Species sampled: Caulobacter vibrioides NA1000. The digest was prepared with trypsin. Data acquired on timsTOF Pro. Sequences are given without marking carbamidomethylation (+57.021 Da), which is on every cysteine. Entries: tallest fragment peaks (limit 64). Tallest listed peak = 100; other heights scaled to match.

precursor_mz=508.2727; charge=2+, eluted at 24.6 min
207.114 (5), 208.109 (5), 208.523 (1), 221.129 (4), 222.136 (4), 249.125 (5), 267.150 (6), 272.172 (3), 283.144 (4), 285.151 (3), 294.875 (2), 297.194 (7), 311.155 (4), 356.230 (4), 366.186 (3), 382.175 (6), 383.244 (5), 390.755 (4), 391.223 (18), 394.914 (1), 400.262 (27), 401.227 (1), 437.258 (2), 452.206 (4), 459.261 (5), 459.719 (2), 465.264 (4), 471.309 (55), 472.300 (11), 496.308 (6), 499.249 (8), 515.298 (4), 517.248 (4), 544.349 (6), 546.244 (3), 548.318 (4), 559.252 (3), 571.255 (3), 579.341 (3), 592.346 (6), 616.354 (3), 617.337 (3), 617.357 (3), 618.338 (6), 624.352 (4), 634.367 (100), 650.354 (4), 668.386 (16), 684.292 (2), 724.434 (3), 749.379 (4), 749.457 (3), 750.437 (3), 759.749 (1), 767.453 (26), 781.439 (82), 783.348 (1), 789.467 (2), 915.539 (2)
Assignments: {"207.114": "a2", "272.172": "y2", "297.194": "int(AKP)", "382.175": "b3", "383.244": "y3-17", "391.223": "y6(2+)", "400.262": "y3", "471.309": "y4", "617.337": "y5-17", "634.367": "y5", "781.439": "y6"}
Possible identities:
1. SFFYAKPR - high, 99%
Molecular formula: C50H70N12O11
Precursor mass error: +2.1 ppm
Cleavages seen: 5 of 7
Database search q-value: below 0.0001
Residues the ladder does not order: S1-F2, P7-R8